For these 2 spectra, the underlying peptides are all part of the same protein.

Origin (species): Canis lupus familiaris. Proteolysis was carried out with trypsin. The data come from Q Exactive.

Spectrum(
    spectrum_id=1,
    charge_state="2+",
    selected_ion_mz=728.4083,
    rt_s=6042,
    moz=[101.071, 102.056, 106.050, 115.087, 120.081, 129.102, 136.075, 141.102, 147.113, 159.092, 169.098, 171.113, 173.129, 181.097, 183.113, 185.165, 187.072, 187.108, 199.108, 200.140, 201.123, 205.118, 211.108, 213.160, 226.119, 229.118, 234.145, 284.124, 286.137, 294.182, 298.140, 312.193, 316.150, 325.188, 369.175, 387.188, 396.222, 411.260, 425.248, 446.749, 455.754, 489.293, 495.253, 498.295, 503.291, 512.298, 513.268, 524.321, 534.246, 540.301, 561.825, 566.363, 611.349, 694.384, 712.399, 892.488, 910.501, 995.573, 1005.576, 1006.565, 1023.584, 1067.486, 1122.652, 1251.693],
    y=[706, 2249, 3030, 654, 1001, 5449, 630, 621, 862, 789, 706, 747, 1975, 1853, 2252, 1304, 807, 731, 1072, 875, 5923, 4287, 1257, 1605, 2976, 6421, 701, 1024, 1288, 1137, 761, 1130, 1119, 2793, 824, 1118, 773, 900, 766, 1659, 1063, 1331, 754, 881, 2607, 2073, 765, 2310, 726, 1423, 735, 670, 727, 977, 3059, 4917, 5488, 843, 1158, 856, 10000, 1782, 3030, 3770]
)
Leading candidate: KAPQVSTPTLVEVS 99%
Peak annotations:
| m/z | ion |
|---|---|
| 101.071 | imm Q |
| 102.056 | imm E |
| 106.050 | y1 |
| 141.102 | int AP-CO |
| 169.098 | int AP |
| 171.113 | int TP-CO |
| 181.097 | int TP-H2O |
| 183.113 | b2-NH3 |
| 185.165 | int LV-CO |
| 187.108 | y2-H2O |
| 199.108 | int TP |
| 200.140 | b2 |
| 201.123 | int VE-CO |
| 205.118 | y2 |
| 211.108 | int VE-H2O |
| 213.160 | int LV |
| 226.119 | int PQ |
| 229.118 | int VE |
| 294.182 | int PTL-H2O |
| 312.193 | int PTL |
| 316.150 | y3-H2O |
| 325.188 | int PQV |
| 387.188 | int STPT |
| 396.222 | b8-H2O^2 |
| 411.260 | int PTLV |
| 425.248 | b4 |
| 446.749 | b9-H2O^2 |
| 455.754 | b9^2 |
| 503.291 | b10-H2O^2 |
| 512.298 | b10^2 |
| 513.268 | int PQVST |
| 524.321 | b5 |
| 540.301 | int PTLVE |
| 561.825 | b11^2 |
| 611.349 | b6 |
| 694.384 | b7-H2O |
| 712.399 | b7 |
| 892.488 | b9-H2O |
| 910.501 | b9 |
| 1005.576 | b10-H2O |
| 1006.565 | b10-NH3 |
| 1023.584 | b10 |
| 1122.652 | b11 |
| 1251.693 | b12 |

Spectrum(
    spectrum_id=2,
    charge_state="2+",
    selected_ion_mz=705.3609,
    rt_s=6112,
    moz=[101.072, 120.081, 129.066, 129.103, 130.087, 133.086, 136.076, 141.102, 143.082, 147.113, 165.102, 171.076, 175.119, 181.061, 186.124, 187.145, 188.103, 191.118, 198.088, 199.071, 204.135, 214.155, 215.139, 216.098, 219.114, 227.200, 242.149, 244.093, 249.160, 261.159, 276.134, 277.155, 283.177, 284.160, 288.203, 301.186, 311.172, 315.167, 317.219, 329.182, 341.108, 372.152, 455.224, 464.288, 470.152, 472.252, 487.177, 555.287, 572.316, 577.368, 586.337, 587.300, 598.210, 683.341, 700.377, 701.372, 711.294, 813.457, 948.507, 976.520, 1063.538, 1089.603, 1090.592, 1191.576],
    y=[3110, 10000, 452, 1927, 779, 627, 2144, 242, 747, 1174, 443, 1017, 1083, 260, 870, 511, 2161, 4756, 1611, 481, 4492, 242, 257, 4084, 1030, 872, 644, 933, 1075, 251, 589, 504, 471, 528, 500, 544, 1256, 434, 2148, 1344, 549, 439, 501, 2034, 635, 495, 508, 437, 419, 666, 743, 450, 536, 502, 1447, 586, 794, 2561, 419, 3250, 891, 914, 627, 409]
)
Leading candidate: AFQDNEQLFLGK 99%
Peak annotations:
| m/z | ion |
|---|---|
| 101.072 | imm Q |
| 120.081 | imm F |
| 129.103 | y1-H2O |
| 130.087 | y1-NH3 |
| 147.113 | y1 |
| 186.124 | y2-H2O |
| 191.118 | a2 |
| 204.135 | y2 |
| 219.114 | b2 |
| 317.219 | y3 |
| 372.152 | int NEQ |
| 464.288 | y4 |
| 487.177 | int QDNE |
| 577.368 | y5 |
| 587.300 | y10-H2O^2 |
| 948.507 | y8 |
| 1063.538 | y9 |

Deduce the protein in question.
Albumin (ALB, P49822).

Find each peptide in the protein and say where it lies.
AFQDNEQLFLGK (150-161), KAPQVSTPTLVEVS (438-451).

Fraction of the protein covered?
4% of the protein: 26 of 608 residues.